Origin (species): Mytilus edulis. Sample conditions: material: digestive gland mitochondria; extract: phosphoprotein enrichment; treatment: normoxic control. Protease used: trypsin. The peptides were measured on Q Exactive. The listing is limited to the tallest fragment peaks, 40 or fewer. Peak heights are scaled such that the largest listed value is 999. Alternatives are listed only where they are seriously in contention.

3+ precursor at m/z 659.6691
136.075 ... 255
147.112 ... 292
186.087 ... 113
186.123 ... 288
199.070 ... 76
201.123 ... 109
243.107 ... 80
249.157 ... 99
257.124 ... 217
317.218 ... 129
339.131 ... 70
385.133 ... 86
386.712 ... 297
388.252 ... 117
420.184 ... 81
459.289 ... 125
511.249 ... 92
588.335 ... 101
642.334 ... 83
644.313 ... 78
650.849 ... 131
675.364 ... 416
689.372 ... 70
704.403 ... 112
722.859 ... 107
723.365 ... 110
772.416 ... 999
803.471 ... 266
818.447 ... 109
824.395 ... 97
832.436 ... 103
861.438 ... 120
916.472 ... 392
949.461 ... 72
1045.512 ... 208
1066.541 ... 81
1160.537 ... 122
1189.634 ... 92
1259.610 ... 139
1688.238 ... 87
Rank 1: AGQYIGKVDEGSPSEAAGLK, very strong, 99%
Modifications: none | Calculated monoisotopic mass: 1975.9851 Da | Error: +0.2 ppm | Explained intensity: 68% | Backbone bonds with an ion: 14 of 19 | Neutral mass: 1975.985 Da | Order not shown by the fragments: A1-Q3, G6-K7, G11-S12, G18-L19
Fragment annotation:
136.075 → imm Y
147.112 → y1
186.087 → int(GQ)
186.123 → int(GK)
257.124 → b3
317.218 → y3
386.712 → y8++
388.252 → y4
420.184 → b4
459.289 → y5
588.335 → y6
675.364 → y7
722.859 → y15++
723.365 → y15++ isotope
772.416 → y8
916.472 → y10
1045.512 → y11
1160.537 → y12
1259.610 → y13